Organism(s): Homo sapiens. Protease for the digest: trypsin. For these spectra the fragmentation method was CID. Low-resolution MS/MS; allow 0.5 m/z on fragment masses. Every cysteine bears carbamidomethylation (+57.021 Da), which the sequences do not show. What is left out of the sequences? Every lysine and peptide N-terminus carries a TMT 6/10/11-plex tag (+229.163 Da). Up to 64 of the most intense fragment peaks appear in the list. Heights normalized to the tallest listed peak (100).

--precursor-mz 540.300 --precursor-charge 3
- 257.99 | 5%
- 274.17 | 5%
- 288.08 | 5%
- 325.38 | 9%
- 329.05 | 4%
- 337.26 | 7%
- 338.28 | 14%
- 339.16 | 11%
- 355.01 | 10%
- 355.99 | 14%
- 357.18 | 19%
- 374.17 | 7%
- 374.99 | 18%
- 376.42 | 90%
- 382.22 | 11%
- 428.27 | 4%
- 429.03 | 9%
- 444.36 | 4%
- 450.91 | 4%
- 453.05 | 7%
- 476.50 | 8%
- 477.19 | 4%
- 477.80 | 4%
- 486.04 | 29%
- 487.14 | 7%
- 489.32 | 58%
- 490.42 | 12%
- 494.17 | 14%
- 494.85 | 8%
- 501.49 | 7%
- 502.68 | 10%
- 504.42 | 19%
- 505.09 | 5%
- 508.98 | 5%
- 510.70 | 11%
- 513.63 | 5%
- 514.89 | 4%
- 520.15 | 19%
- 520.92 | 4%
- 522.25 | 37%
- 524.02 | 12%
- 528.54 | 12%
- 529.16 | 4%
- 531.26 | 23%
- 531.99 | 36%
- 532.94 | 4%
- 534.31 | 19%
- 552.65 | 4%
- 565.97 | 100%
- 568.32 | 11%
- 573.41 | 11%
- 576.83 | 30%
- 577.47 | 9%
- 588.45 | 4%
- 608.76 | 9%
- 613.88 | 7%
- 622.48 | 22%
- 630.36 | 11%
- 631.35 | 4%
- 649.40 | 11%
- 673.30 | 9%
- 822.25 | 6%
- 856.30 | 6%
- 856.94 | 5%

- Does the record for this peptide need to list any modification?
  No, there is none to report.

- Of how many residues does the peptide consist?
  It has 10 residues.

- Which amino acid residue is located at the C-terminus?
  Lysine (K).

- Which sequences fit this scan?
  TLEGPENCLK
Probability correct: 99%

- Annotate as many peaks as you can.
  565.97 is b8++ | 376.42 is y1 | 489.32 is y2 | 486.04 is b7++ | 622.48 is b9++ | 534.31 is precursor-H2O+++ | 524.02 is y7++ | 490.42 is y2 M+1 | 573.41 is b3 | 649.40 is y3 | 382.22 is y4++ | 630.36 is b4 | 325.38 is y3++ | 429.03 is b6++ | 588.45 is y8++ | 444.36 is b2